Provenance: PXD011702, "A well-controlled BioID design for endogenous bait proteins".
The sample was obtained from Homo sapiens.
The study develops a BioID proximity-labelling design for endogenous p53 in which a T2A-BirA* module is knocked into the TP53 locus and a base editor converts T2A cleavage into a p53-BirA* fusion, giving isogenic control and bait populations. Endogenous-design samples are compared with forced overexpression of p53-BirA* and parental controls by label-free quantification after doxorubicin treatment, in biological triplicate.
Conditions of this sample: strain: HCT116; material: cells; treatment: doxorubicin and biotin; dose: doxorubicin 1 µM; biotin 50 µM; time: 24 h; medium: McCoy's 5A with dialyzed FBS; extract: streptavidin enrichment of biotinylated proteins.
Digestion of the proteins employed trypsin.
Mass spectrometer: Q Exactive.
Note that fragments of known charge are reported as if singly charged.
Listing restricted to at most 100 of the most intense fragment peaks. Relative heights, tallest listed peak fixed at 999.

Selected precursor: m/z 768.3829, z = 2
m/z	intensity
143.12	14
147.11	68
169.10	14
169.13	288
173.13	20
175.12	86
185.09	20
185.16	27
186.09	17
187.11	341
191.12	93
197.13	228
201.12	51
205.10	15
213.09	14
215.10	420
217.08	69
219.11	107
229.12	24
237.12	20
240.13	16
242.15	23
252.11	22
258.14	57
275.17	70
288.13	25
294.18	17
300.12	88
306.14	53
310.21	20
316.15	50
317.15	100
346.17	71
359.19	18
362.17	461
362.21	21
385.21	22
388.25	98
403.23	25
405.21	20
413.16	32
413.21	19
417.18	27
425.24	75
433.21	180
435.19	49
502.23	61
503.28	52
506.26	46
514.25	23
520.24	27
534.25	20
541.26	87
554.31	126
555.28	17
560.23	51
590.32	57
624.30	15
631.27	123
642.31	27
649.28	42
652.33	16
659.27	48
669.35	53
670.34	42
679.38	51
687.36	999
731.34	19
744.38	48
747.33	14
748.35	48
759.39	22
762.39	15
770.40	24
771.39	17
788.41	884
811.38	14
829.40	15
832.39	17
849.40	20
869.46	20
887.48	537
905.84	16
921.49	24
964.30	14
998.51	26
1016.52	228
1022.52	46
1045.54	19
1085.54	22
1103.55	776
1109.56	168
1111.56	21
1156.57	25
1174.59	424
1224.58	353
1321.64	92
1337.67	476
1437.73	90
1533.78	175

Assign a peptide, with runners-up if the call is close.
DVFASEVTPSDLQK, probability 99%

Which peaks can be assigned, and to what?
y1 at 147.11 | VT-28 internal at 173.13 | PS internal at 185.09 | a2 at 187.11 | FA-28 internal at 191.12 | VT internal at 201.12 | b2 at 215.10 | SE internal at 217.08 | FA internal at 219.11 | EV internal at 229.12 | LQ internal at 242.15 | y2-17 at 258.14 | y2 at 275.17 | FAS-18 internal at 288.13 | PSD internal at 300.12 | FAS internal at 306.14 | SEV internal at 316.15 | b3 at 362.17 | VTPS internal at 385.21 | y3 at 388.25 | a4 at 405.21 | b4 at 433.21 | FASE internal at 435.19 | b5-18 at 502.23 | y4 at 503.28 | b5 at 520.24 | PSDLQ internal at 541.26 | y5 at 590.32 | b6-18 at 631.27 | b6 at 649.28 | y12-18^2 at 652.33 | y6-18 at 669.35 | y6-17 at 670.34 | y6 at 687.36 | b7 at 748.35 | y7-18 at 770.40 | y7-17 at 771.39 | y7 at 788.41 | b8 at 849.40 | y8 at 887.48 | y9-18 at 998.51 | y9 at 1016.52 | y10-18 at 1085.54 | y10 at 1103.55 | y11 at 1174.59

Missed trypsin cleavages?
No site was missed.

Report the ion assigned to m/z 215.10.
m/z 215.10 is due to b2, that is, the first 2 residues (DV), charge 1+.